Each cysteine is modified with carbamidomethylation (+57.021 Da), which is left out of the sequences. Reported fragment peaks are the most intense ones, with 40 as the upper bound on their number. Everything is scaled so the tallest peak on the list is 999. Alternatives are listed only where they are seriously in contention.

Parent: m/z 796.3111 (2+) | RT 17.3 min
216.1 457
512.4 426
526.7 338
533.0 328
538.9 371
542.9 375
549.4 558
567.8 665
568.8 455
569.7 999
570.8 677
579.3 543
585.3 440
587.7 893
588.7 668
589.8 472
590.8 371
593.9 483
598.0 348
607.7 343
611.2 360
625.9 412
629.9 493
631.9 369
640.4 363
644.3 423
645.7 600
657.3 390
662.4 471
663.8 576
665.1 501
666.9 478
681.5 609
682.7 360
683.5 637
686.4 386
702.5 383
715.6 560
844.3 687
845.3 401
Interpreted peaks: 216.1 a2
Candidate peptides: {"RSCSNCGNSFCSR": "60%"}
Neutral mass: 1590.608 Da

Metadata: Sample origin: Homo sapiens. Biotinylated proteins were eluted from beads in SDS, reduced, alkylated and cleaned up by SP3, then digested with trypsin. Peptides were separated on a 120 min C18 nanoLC gradient and analysed on an Orbitrap Fusion Lumos. Recorded for this sample: material: primary NK cells; treatment: feeder cell co-culture; time: 28 days. Protease: trypsin. Fragmentation: HCD; instrument: Orbitrap Fusion Lumos. Fragment tolerance: 0.5 m/z.